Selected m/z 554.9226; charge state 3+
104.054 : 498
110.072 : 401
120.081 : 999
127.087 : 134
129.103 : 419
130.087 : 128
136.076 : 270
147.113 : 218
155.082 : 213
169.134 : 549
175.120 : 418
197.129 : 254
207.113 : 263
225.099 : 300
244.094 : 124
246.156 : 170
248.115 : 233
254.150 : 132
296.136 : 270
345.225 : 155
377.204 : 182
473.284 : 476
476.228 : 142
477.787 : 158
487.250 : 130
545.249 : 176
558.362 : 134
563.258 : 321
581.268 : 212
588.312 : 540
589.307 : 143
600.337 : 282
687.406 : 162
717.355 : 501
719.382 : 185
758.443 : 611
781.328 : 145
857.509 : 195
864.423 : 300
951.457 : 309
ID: HSAPTSMSFEDQVAR
Assignment confidence: secure
Modifications: none | Calculated mass: 1661.7468 Da | Matched intensity: 55% | Cleavages seen: 11 of 14 | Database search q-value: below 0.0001 | From protein: Coatomer subunit alpha (NCU10066, Q7S028) | Order not fixed by the main ion series: H1-S2, P4-S6
Explained peaks:
immonium M: 104.054
immonium H: 110.072
immonium F: 120.081
y1: 175.120
b2: 225.099
int. DQ: 244.094
y2: 246.156
b3: 296.136
y3: 345.225
y4: 473.284
y8^2: 476.228
b6-H2O: 563.258
b6: 581.268
y5: 588.312
y6: 717.355
b8-H2O: 781.328
y7: 864.423
y8: 951.457

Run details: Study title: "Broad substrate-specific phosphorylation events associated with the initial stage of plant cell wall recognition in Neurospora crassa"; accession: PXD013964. The material is from Neurospora crassa. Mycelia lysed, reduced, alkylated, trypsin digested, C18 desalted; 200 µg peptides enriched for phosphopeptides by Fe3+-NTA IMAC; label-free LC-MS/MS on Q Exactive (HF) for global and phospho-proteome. Recorded for this sample: strain: FGSC 2489; genotype: wild type; medium: Vogel's salts, pre-grown on 2% sucrose; treatment: D-xylose; dose: 2 mM; time: 2 minute. Digestion was done with trypsin.